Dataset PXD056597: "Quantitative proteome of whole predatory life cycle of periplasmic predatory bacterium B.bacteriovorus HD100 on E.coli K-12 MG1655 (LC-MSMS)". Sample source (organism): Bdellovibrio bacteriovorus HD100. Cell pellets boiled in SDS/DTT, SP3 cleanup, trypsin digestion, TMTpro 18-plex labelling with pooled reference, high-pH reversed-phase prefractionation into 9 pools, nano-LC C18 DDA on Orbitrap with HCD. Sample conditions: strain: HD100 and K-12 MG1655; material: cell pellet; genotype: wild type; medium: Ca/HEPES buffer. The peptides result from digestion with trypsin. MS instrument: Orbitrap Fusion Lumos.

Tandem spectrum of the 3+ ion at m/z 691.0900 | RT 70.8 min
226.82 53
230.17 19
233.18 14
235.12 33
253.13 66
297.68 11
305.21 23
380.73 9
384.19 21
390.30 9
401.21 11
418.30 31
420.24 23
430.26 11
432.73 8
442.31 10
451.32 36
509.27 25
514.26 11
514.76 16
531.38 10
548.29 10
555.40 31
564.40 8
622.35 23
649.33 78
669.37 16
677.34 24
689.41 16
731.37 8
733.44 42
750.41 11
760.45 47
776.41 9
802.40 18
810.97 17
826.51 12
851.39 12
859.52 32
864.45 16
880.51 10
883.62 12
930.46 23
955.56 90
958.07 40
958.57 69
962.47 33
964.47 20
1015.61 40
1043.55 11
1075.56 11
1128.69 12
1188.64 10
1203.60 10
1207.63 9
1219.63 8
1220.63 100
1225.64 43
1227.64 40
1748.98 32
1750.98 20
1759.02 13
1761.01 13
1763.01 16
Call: [TMTpro]-DQEVADLLK[TMTpro]K[TMTpro]
Match confidence: 0.99
Runners-up: none found
Mods: a TMTpro tag on the N-terminus, a TMTpro tag on K9 and a TMTpro tag on K10 | Chemical formula: C74[13C]21H162N16[15N]6O27 | Calculated mass: 2070.2506 Da | Explained intensity: 17% | Protein match: Chorismate synthase (aroC, Q6MHP7) | Position in protein: 194-203 | Observed mass: 2070.248 Da
Identified fragments: y1 451.32; b6 962.47; y4(2+) 555.40; b3 677.34; b1 420.24; intact tag 305.21; b9(2+) 810.97; y2 883.62; y9(2+) 826.51; b7 1075.56; b2 548.29; b8 1188.64; y2(2+) 442.31; b4 776.41
Probable second peptide in the scan: [TMTpro]-M[Oxidation]GLQNYLQAQIREEG [z=3] - b2 509.27; b3 622.35; y6 731.37; b4 750.41; y7 802.40; b5 864.45; y8 930.46; y9 1043.55